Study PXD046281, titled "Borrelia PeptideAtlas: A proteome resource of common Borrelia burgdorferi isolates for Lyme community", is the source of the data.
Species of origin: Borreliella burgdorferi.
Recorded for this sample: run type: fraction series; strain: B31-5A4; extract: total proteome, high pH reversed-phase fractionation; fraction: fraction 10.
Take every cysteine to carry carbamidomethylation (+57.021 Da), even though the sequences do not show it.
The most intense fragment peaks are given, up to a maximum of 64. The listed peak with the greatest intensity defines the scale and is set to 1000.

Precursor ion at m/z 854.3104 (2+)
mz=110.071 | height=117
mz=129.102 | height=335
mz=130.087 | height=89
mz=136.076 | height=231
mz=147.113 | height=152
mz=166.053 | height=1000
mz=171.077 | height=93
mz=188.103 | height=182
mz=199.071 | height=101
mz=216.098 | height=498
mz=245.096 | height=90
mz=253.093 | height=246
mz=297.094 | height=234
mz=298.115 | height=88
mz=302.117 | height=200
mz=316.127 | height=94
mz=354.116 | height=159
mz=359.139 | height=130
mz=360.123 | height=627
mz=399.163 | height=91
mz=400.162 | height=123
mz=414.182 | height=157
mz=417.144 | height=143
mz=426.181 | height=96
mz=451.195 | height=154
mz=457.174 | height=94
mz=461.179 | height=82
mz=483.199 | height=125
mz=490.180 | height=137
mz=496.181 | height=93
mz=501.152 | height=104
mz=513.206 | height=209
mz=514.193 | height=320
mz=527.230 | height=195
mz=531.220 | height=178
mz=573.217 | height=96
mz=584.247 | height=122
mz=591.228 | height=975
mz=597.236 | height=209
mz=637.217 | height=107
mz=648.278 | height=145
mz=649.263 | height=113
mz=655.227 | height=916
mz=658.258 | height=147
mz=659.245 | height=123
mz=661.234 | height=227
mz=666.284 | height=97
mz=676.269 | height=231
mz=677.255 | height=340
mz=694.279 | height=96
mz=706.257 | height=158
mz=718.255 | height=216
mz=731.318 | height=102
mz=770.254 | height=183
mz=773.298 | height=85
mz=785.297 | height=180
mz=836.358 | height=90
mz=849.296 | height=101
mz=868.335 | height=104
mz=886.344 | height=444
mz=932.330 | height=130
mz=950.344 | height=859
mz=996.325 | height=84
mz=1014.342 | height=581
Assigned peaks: 166.053 = y1 +M[Oxidation], 297.094 = y2 +M, 354.116 = y3 +G, 501.152 = y4 +M[Oxidation], 655.227 = y6 +PG, 770.254 = y7 +D, 1014.342 = y9 +PM[Oxidation], 216.098 = b2 +NT, 531.220 = b7, 694.279 = b8 +Y, 591.228 = y6-CH4SO, 706.257 = y7-CH4SO, 950.344 = y9-CH4SO, 996.325 = y9-H2O, 199.071 = b2-NH3, 399.163 = b5-H2O, 457.174 = b6-NH3, 513.206 = b7-H2O, 514.193 = b7-NH3, 676.269 = b8-H2O, 677.255 = b8-NH3, 188.103 = a2, 666.284 = a8, 245.096 = int(PM[Oxidation]), 302.117 = int(PGM[Oxidation]), 359.139 = int(PGM[Oxidation]G), 360.123 = int(PM[Oxidation]D), 417.144 = int(M[Oxidation]DPG), 490.180 = int(PGM[Oxidation]GM), 661.234 = int(PM[Oxidation]DPGM[Oxidation]), 136.076 = Y immonium
Putative peptide: NTSGGGGYPM[Oxidation]DPGM[Oxidation]GMM[Oxidation] (98%)
Mods: oxidation on M10, oxidation on M14 and oxidation on M17
Elemental formula: C66H102N18O27S4
Error: +1.0 ppm
Bond coverage: 9 of 16
Order not shown by the fragments: N1-T2, S3-G7, P9-M10, P12-G13